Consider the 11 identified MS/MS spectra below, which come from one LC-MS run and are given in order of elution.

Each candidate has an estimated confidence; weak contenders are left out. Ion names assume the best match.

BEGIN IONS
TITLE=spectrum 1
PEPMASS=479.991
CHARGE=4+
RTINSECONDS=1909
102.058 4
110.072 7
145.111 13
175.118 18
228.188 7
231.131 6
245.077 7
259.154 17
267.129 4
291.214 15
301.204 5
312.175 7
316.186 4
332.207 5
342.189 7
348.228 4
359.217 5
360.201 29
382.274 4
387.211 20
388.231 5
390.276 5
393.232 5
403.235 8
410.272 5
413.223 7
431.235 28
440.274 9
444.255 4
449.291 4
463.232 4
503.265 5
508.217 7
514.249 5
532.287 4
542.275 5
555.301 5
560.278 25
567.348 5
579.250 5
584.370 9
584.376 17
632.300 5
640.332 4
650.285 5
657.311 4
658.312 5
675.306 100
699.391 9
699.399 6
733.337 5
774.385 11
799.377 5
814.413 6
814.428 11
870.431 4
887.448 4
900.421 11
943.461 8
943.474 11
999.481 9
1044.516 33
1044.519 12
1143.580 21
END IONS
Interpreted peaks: imm H = 110.072 | y1 = 175.118 | int(ED) = 245.077 | b1 = 259.154 | y2 = 312.175 | a2 = 332.207 | b2-H2O = 342.189 | b2 = 360.201 | int(DK[iTRAQ4plex]) = 388.231 | a3 = 403.235 | b3-H2O = 413.223 | b3 = 431.235 | y6-H2O^2+ = 463.232 | y7-NH3^2+ = 514.249 | a4 = 532.287 | b4-H2O = 542.275 | b4 = 560.278 | y3-NH3 = 567.348 | y3 = 584.376 | int(EDDK[iTRAQ4plex]) = 632.300 | b5 = 675.306 | y4 = 699.399 | b6 = 774.385 | y5 = 814.428 | y6 = 943.474 | y7 = 1044.519 | y8 = 1143.580
Best match: [iTRAQ4plex]-NTAEDVVTEDDK[iTRAQ4plex]HR (very strong, 99%)
Modifications: an iTRAQ 4-plex tag on the N-terminus and an iTRAQ 4-plex tag on K12; Formula: C73[13C]6H129N23[15N]2O30; Monoisotopic mass: 1915.9479 Da; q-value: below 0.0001; Organism: Acidithiobacillus ferrooxidans

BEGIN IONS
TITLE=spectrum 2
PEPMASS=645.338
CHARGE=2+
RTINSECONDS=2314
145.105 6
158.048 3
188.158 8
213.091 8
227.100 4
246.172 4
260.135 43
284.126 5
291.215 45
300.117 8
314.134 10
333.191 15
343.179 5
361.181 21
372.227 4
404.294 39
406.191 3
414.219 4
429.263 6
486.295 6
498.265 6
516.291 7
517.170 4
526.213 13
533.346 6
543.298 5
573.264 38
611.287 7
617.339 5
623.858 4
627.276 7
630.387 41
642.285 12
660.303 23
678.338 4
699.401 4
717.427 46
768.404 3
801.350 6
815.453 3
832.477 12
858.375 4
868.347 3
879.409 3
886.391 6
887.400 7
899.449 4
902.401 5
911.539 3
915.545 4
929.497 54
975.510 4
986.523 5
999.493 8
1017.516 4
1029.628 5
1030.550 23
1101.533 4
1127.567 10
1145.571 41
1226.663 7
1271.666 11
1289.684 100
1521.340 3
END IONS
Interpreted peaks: b1 = 260.135 | y1 = 291.215 | int(PDS) = 300.117 | int(TPD) = 314.134 | a2 = 333.191 | b2-H2O = 343.179 | b2 = 361.181 | y2 = 404.294 | int(PDSPE) = 526.213 | y3 = 533.346 | b4 = 573.264 | y4 = 630.387 | b5-H2O = 642.285 | b5 = 660.303 | y5 = 717.427 | b7 = 886.391 | b7 13C = 887.400 | y7 = 929.497 | b8 = 999.493 | y8 = 1030.550 | precursor = 1289.684
Best match: [iTRAQ4plex]-DTPDSPEIK[iTRAQ4plex] (very strong, 99%)
Modifications: an iTRAQ 4-plex tag on the N-terminus and an iTRAQ 4-plex tag on K9; Formula: C50[13C]6H92N12[15N]2O20; Monoisotopic mass: 1288.6754 Da; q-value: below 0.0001; Organism: Acidithiobacillus ferrooxidans

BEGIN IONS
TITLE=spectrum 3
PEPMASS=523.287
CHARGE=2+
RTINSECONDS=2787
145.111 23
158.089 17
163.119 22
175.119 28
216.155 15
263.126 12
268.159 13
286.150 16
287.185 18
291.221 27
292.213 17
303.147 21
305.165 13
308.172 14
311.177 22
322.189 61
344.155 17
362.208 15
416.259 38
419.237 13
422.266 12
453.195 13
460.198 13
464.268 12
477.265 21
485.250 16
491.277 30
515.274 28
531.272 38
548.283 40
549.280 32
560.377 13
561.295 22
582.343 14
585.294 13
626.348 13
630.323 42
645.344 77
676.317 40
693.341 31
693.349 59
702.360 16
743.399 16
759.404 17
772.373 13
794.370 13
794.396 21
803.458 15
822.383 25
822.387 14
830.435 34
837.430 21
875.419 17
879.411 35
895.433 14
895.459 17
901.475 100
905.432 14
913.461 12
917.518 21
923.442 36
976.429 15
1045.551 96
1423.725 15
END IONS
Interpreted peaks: cleaved tag = 145.111 | y1-NH3 = 158.089 | y1 = 175.119 | y2-NH3 = 286.150 | b2 = 287.185 | y3 = 416.259 | b5 = 630.323 | b6 = 743.399 | y6 = 759.404 | y7 = 830.435
Best match: [iTRAQ4plex]-AALDDLQR (strong, 90%)
Modifications: an iTRAQ 4-plex tag on the N-terminus; Formula: C41[13C]3H76N13[15N]O15; Monoisotopic mass: 1044.5686 Da; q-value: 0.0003; Organism: Acidithiobacillus ferrooxidans

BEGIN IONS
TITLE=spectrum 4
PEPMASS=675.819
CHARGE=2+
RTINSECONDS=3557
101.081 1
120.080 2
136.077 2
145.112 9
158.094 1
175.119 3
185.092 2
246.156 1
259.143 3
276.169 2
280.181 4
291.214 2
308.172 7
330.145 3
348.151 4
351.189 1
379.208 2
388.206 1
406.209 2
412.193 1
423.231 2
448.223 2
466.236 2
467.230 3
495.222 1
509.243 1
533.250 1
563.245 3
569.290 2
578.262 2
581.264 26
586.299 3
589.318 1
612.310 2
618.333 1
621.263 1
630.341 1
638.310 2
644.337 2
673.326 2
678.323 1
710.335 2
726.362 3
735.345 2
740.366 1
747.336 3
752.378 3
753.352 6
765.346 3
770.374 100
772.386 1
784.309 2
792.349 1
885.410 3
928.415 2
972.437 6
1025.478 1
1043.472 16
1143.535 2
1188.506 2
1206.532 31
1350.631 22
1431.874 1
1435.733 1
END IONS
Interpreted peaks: imm F = 120.080 | imm Y = 136.077 | y1-NH3 = 158.094 | y1 = 175.119 | int(PS) = 185.092 | y2-NH3 = 259.143 | y2 = 276.169 | a1 = 280.181 | b1 = 308.172 | int(PSY-H2O) = 330.145 | int(PSY) = 348.151 | b2 = 379.208 | y3-NH3 = 406.209 | y3 = 423.231 | b3-H2O = 448.223 | b3 = 466.236 | int(PSYF) = 495.222 | b4 = 581.264 | y4 = 586.299 | y5 = 673.326 | b5 = 678.323 | b6-H2O = 747.336 | y6-H2O = 752.378 | y6-NH3 = 753.352 | b6 = 765.346 | y6 = 770.374 | y7 = 885.410 | b7 = 928.415 | y8 = 972.437 | y9-H2O = 1025.478 | y9 = 1043.472 | precursor = 1350.631
Best match: [iTRAQ4plex]-YASDPSYFTR (very strong, 99%)
Modifications: an iTRAQ 4-plex tag on the N-terminus; Formula: C59[13C]3H87N14[15N]O19; Monoisotopic mass: 1349.6374 Da; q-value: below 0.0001

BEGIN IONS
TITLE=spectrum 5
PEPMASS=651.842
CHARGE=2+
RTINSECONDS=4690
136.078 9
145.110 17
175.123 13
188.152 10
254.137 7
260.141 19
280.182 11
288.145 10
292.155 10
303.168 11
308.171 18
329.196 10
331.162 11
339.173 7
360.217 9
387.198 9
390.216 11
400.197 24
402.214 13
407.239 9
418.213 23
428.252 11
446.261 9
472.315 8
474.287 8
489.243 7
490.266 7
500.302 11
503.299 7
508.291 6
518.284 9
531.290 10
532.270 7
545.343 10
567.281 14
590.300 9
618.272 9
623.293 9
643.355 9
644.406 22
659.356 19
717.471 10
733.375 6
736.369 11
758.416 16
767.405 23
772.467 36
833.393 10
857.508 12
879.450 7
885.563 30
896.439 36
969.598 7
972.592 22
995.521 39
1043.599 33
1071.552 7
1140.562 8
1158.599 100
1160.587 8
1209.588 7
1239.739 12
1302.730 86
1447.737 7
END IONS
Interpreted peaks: imm Y = 136.078 | cleaved tag = 145.110 | a1 = 280.182 | b1 = 308.171 | b2 = 407.239 | a3 = 508.291 | y5 = 567.281 | y7 = 767.405 | y8 = 896.439 | y9 = 995.521
Best match: [iTRAQ4plex]-YVESLSAYAR (strong, 90%)
Modifications: an iTRAQ 4-plex tag on the N-terminus; Formula: C56[13C]3H91N14[15N]O18; Monoisotopic mass: 1301.6738 Da; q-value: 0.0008; Organism: Acidithiobacillus ferrooxidans

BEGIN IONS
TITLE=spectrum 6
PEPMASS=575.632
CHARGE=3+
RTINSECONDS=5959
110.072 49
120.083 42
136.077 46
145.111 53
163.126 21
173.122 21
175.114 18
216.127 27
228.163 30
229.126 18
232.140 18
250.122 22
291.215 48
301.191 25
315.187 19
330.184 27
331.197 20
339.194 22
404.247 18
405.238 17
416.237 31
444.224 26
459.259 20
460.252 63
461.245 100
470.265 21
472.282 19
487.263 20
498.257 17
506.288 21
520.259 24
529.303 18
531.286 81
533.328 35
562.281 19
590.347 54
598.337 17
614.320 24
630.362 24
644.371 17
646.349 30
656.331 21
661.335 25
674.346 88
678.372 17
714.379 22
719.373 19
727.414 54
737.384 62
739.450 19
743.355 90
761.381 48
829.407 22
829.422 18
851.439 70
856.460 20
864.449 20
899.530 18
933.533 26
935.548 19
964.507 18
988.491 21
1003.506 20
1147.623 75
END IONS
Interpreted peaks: imm Y = 136.077 | y2-NH3 = 229.126 | y4-NH3 = 444.224 | b3 = 460.252 | y4 = 461.245 | a5 = 646.349 | b5-H2O = 656.331 | b5 = 674.346 | y6-H2O = 719.373 | y6 = 737.384 | b6-H2O = 743.355 | b6 = 761.381 | y7 = 851.439 | b7-H2O = 856.460 | y8 = 964.507 | b8 = 988.491
Best match: [iTRAQ4plex]-LSDDVSINYLSQAR (strong, 90%)
Modifications: an iTRAQ 4-plex tag on the N-terminus; Formula: C71[13C]3H121N20[15N]O26; Monoisotopic mass: 1723.8863 Da; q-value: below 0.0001; Organism: Acidithiobacillus ferrooxidans

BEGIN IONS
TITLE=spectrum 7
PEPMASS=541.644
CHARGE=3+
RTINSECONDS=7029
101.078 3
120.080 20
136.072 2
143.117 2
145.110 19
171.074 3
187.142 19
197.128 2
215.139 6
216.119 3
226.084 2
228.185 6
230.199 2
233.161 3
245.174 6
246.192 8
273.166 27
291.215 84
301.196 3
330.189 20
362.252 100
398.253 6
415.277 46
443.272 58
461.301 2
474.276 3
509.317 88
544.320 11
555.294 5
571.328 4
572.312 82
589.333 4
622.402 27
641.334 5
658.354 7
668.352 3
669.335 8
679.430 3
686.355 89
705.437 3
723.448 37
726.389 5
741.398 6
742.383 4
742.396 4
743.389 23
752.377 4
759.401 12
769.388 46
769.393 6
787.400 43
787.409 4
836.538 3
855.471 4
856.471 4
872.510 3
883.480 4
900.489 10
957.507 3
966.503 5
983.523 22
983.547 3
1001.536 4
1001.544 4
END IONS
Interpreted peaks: imm F = 120.080 | cleaved tag = 145.110 | int(TL-CO) = 187.142 | int(TL-H2O) = 197.128 | int(TL) = 215.139 | a1 = 245.174 | b1 = 273.166 | y1 = 291.215 | b2 = 330.189 | y2 = 362.252 | a3 = 415.277 | b3 = 443.272 | y3 = 509.317 | a4 = 544.320 | b4-NH3 = 555.294 | b4 = 572.312 | y4 = 622.402 | b5-H2O = 668.352 | b5-NH3 = 669.335 | b5 = 686.355 | y5-H2O = 705.437 | y5 = 723.448 | b6-H2O = 769.393 | b6 = 787.409 | y6 = 836.538 | b7-NH3 = 883.480 | b7 = 900.489 | b8-H2O = 983.523 | b8 = 1001.536
Best match: [iTRAQ4plex]-QGLENTLTLFAK[iTRAQ4plex] (very strong, 99%)
Modifications: an iTRAQ 4-plex tag on the N-terminus and an iTRAQ 4-plex tag on K12; Formula: C68[13C]6H123N17[15N]2O21; Monoisotopic mass: 1621.9283 Da; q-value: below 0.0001; Organism: Acidithiobacillus ferrooxidans

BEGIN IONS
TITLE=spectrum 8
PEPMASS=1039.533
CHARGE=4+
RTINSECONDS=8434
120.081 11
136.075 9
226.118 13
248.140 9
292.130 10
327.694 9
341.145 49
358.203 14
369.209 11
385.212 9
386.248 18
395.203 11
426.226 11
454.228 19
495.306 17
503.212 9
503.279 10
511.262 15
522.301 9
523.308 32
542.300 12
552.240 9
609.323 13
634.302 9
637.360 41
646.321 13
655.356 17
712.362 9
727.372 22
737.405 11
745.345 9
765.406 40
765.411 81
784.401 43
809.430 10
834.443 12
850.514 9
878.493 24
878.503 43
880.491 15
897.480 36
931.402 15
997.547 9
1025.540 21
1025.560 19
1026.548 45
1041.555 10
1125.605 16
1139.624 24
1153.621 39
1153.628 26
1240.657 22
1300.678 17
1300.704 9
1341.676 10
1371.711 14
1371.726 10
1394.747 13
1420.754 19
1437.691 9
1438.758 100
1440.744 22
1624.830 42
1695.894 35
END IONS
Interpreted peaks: imm F = 120.081 | imm Y = 136.075 | int(PQ) = 226.118 | int(GYA) = 292.130 | int(PQD) = 341.145 | b3 = 386.248 | int(IGSH) = 395.203 | int(PQDL) = 454.228 | b4 = 523.308 | b5 = 637.360 | y6 = 727.372 | b6 = 765.411 | y7 = 784.401 | b7 = 878.493 | y8 = 897.480 | b8 = 1025.560 | y9 = 1026.548 | y10 = 1139.624 | b9 = 1153.621 | y11 = 1240.657 | b10 = 1300.704 | b11 = 1371.726 | y13-H2O = 1420.754 | y13 = 1438.758 | b12-H2O = 1440.744 | y15 = 1624.830 | y16 = 1695.894
Best match: [iTRAQ4plex]-LGAHNQIFQFASVGTAPQDLGYAGEPTTLEIGSHNTIR (strong, 90%)
Modifications: an iTRAQ 4-plex tag on the N-terminus; Formula: C181[13C]3H284N51[15N]O58; Monoisotopic mass: 4154.0943 Da; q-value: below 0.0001; Organism: Acidithiobacillus ferrooxidans

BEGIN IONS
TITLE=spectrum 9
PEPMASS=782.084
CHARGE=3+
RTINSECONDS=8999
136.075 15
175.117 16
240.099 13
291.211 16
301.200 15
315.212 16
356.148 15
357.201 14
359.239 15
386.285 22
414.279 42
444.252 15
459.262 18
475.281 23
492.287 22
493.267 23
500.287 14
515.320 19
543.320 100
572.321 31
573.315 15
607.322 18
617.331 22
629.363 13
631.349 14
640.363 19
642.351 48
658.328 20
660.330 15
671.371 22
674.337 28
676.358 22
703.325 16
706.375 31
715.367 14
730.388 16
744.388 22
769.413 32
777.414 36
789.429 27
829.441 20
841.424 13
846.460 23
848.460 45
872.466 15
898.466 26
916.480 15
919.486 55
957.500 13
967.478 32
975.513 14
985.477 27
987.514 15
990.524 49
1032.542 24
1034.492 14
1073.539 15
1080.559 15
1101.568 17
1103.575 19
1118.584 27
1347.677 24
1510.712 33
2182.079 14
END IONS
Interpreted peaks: y1 = 175.117 | b2 = 315.212 | a3 = 386.285 | b3 = 414.279 | y4 = 492.287 | b4 = 543.320 | y5 = 607.322 | b5 = 640.363 | y13-H2O^2+ = 671.371 | y6 = 706.375 | y14-NH3^2+ = 715.367 | b6 = 769.413 | y7 = 777.414 | y8 = 848.460 | b7 = 898.466 | y9 = 919.486 | b8-H2O = 967.478 | b8 = 985.477 | y10 = 990.524 | b9-H2O = 1080.559 | y11-NH3 = 1101.568 | y11 = 1118.584
Best match: [iTRAQ4plex]-VAVEPEESLQQAAAAVDFVAR (very strong, 99%)
Modifications: an iTRAQ 4-plex tag on the N-terminus; Formula: C100[13C]3H166N27[15N]O34; Monoisotopic mass: 2343.2192 Da; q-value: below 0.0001; Organism: Acidithiobacillus ferrooxidans

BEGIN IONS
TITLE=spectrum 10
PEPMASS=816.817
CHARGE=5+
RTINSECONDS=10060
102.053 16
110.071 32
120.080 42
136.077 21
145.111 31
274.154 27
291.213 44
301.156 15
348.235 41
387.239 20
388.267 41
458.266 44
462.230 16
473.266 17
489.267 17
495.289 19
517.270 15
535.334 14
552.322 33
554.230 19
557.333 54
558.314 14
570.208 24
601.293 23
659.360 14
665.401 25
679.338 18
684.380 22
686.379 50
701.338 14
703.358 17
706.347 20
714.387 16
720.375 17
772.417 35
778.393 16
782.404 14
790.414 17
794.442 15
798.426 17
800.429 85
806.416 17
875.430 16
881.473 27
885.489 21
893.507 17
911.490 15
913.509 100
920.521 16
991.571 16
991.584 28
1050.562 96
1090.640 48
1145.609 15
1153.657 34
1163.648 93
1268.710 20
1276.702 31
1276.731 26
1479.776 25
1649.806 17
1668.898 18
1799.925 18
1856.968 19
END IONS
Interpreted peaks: imm E = 102.053 | imm H = 110.071 | imm F = 120.080 | b1 = 274.154 | y1 = 291.213 | y2 = 348.235 | b2 = 387.239 | b3 = 458.266 | b8-NH3^2+ = 517.270 | y4 = 552.322 | b4 = 557.333 | int(PDGNGE) = 570.208 | y5 = 665.401 | y10^2+ = 684.380 | b5 = 686.379 | b6-H2O = 782.404 | y6 = 794.442 | b6 = 800.429 | y7 = 881.473 | b7 = 913.509 | b8 = 1050.562 | y8 = 1153.657 | b9 = 1163.648 | y9 = 1268.710 | b10 = 1276.731 | y13 = 1668.898 | y14 = 1799.925 | y15 = 1856.968
Best match: [iTRAQ4plex]-ELAVENIHLIPDGNGEFTEGMGMLVDK[iTRAQ4plex]SELGFGK[iTRAQ4plex] picked at isotope +1 (strong, 90%)
Modifications: an iTRAQ 4-plex tag on the N-terminus, an iTRAQ 4-plex tag on K27 and an iTRAQ 4-plex tag on K34; Formula: C172[13C]9H288N43[15N]3O56S2; Monoisotopic mass: 4078.0757 Da

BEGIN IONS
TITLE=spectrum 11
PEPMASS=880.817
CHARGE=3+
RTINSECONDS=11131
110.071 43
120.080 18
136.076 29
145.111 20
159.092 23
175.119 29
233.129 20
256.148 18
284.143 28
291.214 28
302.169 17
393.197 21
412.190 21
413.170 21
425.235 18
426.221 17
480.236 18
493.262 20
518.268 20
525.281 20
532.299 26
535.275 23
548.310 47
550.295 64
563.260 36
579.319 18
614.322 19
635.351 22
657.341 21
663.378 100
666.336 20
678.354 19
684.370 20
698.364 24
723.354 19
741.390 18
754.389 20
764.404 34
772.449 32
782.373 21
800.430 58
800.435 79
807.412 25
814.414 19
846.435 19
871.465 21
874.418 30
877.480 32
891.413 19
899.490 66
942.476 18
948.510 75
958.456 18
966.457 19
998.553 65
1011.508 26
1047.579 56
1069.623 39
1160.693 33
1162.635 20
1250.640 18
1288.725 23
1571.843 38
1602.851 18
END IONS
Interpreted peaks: imm H = 110.071 | imm Y = 136.076 | imm W = 159.092 | y1 = 175.119 | int(PWQL) = 525.281 | b3-H2O = 532.299 | y4 = 548.310 | b3 = 550.295 | b4 = 663.378 | y6 = 764.404 | a5 = 772.449 | b5 = 800.435 | y7 = 877.480 | y8 = 948.510 | y9 = 1047.579 | b8 = 1069.623 | y11 = 1288.725 | y13 = 1571.843
Best match: [iTRAQ4plex]-LYELHVVAPWQLVALSEPYLR (very strong, 99%)
Modifications: an iTRAQ 4-plex tag on the N-terminus; Formula: C124[13C]3H194N29[15N]O31; Monoisotopic mass: 2639.4597 Da; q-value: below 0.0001; Organism: Acidithiobacillus ferrooxidans

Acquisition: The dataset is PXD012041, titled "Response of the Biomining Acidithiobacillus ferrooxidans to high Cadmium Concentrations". Taxonomy: Acidithiobacillus ferrooxidans ATCC 53993. Protease for the digest: trypsin. The mass spectrometer was TripleTOF 5600.